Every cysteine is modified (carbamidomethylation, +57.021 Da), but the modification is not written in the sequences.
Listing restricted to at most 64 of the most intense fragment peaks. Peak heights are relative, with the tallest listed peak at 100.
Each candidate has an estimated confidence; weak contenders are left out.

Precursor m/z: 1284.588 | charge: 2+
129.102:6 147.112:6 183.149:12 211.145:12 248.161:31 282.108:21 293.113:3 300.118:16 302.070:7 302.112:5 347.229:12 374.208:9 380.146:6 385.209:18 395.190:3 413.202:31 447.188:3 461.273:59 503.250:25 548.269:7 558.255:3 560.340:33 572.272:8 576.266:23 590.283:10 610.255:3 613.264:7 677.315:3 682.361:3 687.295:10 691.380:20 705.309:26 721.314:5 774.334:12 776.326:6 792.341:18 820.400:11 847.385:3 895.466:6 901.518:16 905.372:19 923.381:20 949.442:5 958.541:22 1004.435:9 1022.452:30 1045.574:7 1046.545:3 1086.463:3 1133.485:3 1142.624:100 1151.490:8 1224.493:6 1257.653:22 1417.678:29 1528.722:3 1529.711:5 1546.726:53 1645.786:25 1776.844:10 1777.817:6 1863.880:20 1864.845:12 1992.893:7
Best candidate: DSPIYESMVECDPSGPLMVNVTK (prob. 0.99)
Modified residues: only the fixed ones | Intensity explained: 90% | Bond coverage: 19 of 22 | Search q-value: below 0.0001 | Precursor neutral mass: 2567.161 Da
Labelled peaks:
y1 147.11
y2 248.16
y3 347.23
y4 461.27
y5 560.34
y6 691.38
y8 901.52
y9 958.54
y10 1045.57
y11 1142.62
y12 1257.65
y13 1417.68
y14 1546.73
y15 1645.79
y16 1776.84
y17 1863.88
y18 1992.89
b3 300.12
b4 413.20
b5 576.27
b6 705.31
b7 792.34
b8 923.38
b9 1022.45
b10 1151.49
y1-H2O 129.10
y14-H2O 1528.72
y14-NH3 1529.71
b3-H2O 282.11
b4-H2O 395.19
b5-H2O 558.26
b6-H2O 687.30
b7-H2O 774.33
b8-H2O 905.37
b9-H2O 1004.44
b10-H2O 1133.49
a4 385.21
a5 548.27
a6 677.32
int. PI-CO 183.15
int. PI 211.15
int. YE 293.11
int. PIY 374.21
int. YES 380.15
int. ESMV 447.19
int. PIYE 503.25
int. PIYES 590.28

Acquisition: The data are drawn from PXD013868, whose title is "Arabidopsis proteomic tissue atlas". The sample was prepared from Arabidopsis thaliana. Experimental condition: strain: Columbia-0; genotype: wild type. The protein sample was treated with trypsin for digestion. The fragmentation method was HCD, and the measurements were made on Q Exactive HF.